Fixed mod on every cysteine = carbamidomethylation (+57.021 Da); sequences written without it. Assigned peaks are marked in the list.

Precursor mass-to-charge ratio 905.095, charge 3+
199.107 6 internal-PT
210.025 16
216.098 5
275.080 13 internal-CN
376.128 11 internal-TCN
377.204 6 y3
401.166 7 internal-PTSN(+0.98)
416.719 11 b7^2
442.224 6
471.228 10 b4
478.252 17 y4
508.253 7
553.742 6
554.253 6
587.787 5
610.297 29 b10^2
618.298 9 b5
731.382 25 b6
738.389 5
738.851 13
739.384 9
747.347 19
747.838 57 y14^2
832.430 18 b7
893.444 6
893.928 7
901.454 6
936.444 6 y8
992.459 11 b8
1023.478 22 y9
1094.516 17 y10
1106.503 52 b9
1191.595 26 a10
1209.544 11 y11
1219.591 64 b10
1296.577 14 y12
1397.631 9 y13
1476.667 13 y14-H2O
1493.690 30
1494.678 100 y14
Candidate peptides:
  RNAEFLTCNIPTSN(+0.98)ASNNMVTTEK 98%
Modifications: deamidation on N14
Elemental formula: C111H181N33O42S2
Calculated mass: 2712.2483 Da
Bond coverage: 15 of 23
Source protein: Double-stranded RNA-specific adenosine deaminase (ADAR, P55265)
Position in protein: 385-408
Species: Homo sapiens
Observed mass: 2712.263 Da

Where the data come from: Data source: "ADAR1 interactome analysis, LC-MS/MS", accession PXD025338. The material is from Homo sapiens. Sample conditions: strain: HEK-293T; material: cells. Enzyme used for proteolysis: trypsin. Acquisition details: instrument Q Exactive, fragmentation HCD.